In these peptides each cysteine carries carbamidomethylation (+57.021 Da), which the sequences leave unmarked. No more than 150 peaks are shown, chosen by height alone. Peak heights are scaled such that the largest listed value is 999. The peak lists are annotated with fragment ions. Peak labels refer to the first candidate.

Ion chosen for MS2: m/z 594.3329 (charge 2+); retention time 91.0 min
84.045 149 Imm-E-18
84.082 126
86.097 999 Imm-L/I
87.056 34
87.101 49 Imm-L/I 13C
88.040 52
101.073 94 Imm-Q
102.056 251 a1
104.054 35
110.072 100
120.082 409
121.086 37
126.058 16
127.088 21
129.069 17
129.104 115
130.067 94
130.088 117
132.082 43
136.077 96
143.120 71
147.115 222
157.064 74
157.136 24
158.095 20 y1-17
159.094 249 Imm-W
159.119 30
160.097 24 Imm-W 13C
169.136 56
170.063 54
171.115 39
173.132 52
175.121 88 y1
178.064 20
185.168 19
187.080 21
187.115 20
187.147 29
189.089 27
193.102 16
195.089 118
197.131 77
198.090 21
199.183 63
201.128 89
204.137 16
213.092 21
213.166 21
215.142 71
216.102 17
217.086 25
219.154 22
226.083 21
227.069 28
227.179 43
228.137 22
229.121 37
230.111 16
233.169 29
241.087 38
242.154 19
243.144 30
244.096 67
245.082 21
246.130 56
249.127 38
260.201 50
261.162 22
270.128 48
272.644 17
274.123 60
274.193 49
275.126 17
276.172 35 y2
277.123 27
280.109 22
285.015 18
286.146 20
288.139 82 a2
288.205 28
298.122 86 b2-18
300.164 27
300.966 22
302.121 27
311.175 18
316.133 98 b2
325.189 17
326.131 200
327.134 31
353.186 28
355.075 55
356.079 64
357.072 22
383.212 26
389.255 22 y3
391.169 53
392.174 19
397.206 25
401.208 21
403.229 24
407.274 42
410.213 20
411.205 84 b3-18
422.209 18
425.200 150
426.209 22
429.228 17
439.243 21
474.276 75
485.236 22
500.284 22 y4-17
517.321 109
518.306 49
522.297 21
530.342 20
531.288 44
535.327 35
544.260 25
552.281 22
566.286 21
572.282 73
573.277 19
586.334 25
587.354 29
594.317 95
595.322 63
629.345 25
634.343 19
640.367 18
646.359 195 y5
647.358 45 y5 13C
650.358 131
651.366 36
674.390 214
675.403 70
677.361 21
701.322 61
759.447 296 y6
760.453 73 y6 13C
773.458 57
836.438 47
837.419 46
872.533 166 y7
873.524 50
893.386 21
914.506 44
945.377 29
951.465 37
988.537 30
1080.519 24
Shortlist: {"EWILEQLTR": "confident, 99%"}
Chemical formula: C54H86N14O16 | Calculated monoisotopic mass: 1186.6346 Da | Precursor mass error: +14.0 ppm | Explained intensity: 34% | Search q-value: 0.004 | Cleavage: one end was not made by the enzyme | Order taken from the database: E1-W2, E5-Q6

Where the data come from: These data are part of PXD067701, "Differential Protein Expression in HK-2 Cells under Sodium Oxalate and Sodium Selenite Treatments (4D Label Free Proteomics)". The biological source of the sample is Homo sapiens. Proteins were cut into peptides with trypsin. Run on Q Exactive, fragmented with HCD.